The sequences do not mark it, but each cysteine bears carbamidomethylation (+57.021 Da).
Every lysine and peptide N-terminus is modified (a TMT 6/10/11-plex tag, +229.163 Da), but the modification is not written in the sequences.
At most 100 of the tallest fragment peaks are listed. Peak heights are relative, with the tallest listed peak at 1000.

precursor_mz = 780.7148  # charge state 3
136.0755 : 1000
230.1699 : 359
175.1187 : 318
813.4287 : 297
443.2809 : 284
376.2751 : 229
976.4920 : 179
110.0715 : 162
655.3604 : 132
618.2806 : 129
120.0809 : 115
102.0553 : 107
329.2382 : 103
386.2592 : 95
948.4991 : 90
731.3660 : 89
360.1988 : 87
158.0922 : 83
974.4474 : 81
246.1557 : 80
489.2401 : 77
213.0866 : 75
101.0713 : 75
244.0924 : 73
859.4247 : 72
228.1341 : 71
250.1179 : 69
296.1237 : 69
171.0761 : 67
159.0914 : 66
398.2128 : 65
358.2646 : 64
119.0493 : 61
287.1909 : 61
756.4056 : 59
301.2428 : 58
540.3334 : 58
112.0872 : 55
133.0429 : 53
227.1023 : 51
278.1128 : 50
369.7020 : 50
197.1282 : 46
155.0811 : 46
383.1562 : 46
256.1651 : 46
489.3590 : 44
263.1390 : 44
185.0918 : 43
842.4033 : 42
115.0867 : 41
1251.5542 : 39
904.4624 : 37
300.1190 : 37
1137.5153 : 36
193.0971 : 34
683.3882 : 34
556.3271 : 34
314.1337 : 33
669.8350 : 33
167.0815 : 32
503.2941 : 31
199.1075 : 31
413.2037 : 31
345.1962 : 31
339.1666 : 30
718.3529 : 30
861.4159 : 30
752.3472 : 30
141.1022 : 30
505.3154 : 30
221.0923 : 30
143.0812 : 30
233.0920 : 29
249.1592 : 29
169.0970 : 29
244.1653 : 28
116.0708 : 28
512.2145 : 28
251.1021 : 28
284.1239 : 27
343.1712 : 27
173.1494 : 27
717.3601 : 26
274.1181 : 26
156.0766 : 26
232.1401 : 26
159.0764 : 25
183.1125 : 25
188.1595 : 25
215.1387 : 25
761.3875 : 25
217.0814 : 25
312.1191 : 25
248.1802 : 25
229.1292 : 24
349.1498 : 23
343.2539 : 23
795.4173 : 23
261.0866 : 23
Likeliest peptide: VNPDTGYINYDQLEENAR
Match confidence: very strong
Calculated monoisotopic mass: 2339.1233 Da
Bond coverage: 17 of 17
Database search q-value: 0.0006
Protein: Serine hydroxymethyltransferase, cytosolic (SHMT1, P34896)
Position in protein: 174-191
Organism: Homo sapiens
Observed mass: 2339.123 Da
Residues the ladder does not order: none
What each peak is:
101.07 → Imm-Q
102.06 → Imm-E
112.09 → Imm-R-NH3
136.08 → Imm-Y
158.09 → y1-NH3
159.08 → int(TG)
175.12 → y1
185.09 → int(PD-CO)
193.10 → int(GY-CO)
213.09 → int(PD)
217.08 → int(DT)
221.09 → int(GY)
228.13 → int(IN)
229.13 → y2-NH3
230.17 → tag ion
244.09 → int(DQ)
246.16 → y2
250.12 → int(NY-CO)
278.11 → int(NY)
296.12 → int(PDT-H2O)
301.24 → a1
314.13 → int(PDT)
329.24 → b1
343.17 → y3-NH3
360.20 → y3
443.28 → b2
489.24 → y4
540.33 → b3
618.28 → y5
655.36 → b4
731.37 → y6
756.41 → b5
795.42 → b6-H2O
813.43 → b6
842.40 → y7-NH3
859.42 → y7
948.50 → a7
974.45 → y8
976.49 → b7
1137.52 → y9
1251.55 → y10

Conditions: Species sampled: Homo sapiens. Recorded for this sample: run type: fraction series; material: corneal stroma tissue (surgical lenticule); clinical group: myopia; tmt channels: low myopia (3 pools) and high myopia (3 pools); fraction: fraction 2. The peptides come from proteins digested with trypsin. Spectra from Q Exactive, fragmentation method HCD.